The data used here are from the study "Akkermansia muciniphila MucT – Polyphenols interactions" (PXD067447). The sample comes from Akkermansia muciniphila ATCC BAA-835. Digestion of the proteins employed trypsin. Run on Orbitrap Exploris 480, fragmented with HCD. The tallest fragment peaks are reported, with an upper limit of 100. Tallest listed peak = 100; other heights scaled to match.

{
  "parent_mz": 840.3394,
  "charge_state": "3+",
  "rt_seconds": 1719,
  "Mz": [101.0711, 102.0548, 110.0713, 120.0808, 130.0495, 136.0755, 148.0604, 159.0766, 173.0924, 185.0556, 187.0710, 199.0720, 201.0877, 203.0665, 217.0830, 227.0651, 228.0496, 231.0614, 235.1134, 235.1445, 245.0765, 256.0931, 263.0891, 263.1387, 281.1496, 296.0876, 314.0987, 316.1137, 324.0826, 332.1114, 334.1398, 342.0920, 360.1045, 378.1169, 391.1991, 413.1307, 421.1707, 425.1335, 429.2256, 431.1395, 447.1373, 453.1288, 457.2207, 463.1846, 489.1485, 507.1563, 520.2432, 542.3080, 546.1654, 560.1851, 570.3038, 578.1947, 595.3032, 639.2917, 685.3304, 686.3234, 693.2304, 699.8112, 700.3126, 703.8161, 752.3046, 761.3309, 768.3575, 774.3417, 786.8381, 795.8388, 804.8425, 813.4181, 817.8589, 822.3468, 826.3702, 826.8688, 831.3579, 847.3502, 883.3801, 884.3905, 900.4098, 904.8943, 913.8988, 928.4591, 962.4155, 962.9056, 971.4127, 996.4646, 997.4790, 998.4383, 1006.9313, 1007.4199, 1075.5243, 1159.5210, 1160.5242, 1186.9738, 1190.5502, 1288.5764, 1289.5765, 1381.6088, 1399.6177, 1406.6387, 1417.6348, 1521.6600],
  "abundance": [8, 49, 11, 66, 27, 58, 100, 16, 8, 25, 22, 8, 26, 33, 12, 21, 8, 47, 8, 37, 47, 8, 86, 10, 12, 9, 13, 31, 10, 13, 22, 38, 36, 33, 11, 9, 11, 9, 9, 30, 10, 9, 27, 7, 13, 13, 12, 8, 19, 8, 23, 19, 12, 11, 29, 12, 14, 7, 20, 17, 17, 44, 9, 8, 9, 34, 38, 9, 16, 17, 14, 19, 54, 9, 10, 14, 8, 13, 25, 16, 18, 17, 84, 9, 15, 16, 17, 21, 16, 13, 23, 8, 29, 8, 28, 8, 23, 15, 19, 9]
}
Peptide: FTAHLDKDFDSEDSAFDAEDDE
Conf.: confident, 99%
Molecular formula: C107H147N25O46 | Calculated monoisotopic mass: 2517.9932 Da | Intensity explained: 67% | Cleavages seen: 17 of 21 | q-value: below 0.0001 | From protein: Translation initiation factor IF-3 (infC, B2UMJ5) | Protein's organism: Akkermansia muciniphila | Precursor neutral mass: 2517.996 Da | Residues the ladder does not order: F1-H4, A15-F16
Peak assignments: 148.0604 (y1 +E); 263.0891 (y2 +D); 378.1169 (y3 +D); 507.1563 (y4 +E); 578.1947 (y5 +A); 693.2304 (y6 +D); 457.2207 (b4); 570.3038 (b5 +L); 685.3304 (b6 +D); 813.4181 (b7 +K); 928.4591 (b8 +D); 1075.5243 (b9 +F); 1190.5502 (b10 +D); 639.2917 (b11++ +S); 1406.6387 (b12 +E); 703.8161 (b12++); 1521.6600 (b13 +D); 761.3309 (b13++); 804.8425 (b14++ +S); 913.8988 (b16++ +AF); 971.4127 (b17++ +D); 1006.9313 (b18++ +A); 130.0495 (y1-H2O); 245.0765 (y2-H2O); 360.1045 (y3-H2O); 489.1485 (y4-H2O); 560.1851 (y5-H2O); 795.8388 (b14-H2O++); 831.3579 (b15-H2O++); 904.8943 (b16-H2O++); 962.4155 (b17-H2O++); 962.9056 (b17-NH3++); 429.2256 (a4); 542.3080 (a5); 159.0766 (SA internal); 173.0924 (TA internal); 185.0556 (DS-H2O internal); 187.0710 (DA internal); 199.0720 (SE-H2O internal); 201.0877 (AE internal); 203.0665 (DS internal); 217.0830 (SE internal); 231.0614 (DD internal); 314.0987 (DSE-H2O internal); 316.1137 (DAE internal); 332.1114 (DSE internal); 334.1398 (AFD internal); 421.1707 (DSAF internal); 431.1395 (DAED internal); 447.1373 (DSED internal); 463.1846 (FDAE internal); 102.0548 (imm(E)); 110.0713 (imm(H)); 120.0808 (imm(F))
Looks chimeric with: YVQEYLDREDSYV, 2+, precursor 839.88. Ions: 263.1387 (b2); 281.1496 (y2); 391.1991 (b3); 520.2432 (b4); 768.3575 (y6); 883.3801 (y7); 996.4646 (y8); 1288.5764 (y10)